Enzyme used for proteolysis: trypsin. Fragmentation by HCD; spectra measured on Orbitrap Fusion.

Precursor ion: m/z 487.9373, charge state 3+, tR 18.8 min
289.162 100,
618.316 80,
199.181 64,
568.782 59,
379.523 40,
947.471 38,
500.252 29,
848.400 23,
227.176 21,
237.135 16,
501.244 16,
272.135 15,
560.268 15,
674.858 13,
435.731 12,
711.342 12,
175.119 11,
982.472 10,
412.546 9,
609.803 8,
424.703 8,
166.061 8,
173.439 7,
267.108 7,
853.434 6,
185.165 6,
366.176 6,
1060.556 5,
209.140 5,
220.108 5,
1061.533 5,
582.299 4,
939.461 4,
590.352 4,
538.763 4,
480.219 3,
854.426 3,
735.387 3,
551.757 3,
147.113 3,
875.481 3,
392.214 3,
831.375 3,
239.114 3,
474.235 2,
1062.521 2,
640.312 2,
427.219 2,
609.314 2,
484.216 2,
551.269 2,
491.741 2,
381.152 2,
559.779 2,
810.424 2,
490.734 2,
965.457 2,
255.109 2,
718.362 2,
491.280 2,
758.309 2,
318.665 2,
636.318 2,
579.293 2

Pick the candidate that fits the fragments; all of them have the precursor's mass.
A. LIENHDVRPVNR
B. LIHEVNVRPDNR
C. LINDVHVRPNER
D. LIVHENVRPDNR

It is D, LIVHENVRPDNR. The number of matched b and y ions is 5 for A, 7 for B, 4 for C and 9 for D.

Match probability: 0.99
Marked peaks: 175.119 [y1]; 289.162 [y2]; 501.244 [y4]; 435.731 [y7 2+]; 500.252 [y8 2+]; 568.782 [y9 2+]; 379.523 [y9 3+]; 618.316 [y10 2+]; 412.546 [y10 3+]; 674.858 [y11 2+]; 227.176 [b2]; 272.135 [y2-NH3]; 484.216 [y4-NH3]; 640.312 [y5-NH3]; 853.434 [y7-NH3]; 427.219 [y7-NH3 2+]; 982.472 [y8-NH3]; 491.741 [y8-NH3 2+]; 559.779 [y9-H2O 2+]; 560.268 [y9-NH3 2+]; 609.314 [y10-H2O 2+]; 609.803 [y10-NH3 2+]; 199.181 [a2]; 209.140 [VH-CO internal]; 237.135 [VH internal]; 239.114 [HE-CO internal]; 267.108 [HE internal]; 366.176 [VHE internal]; 381.152 [HEN internal]; 480.219 [VHEN internal]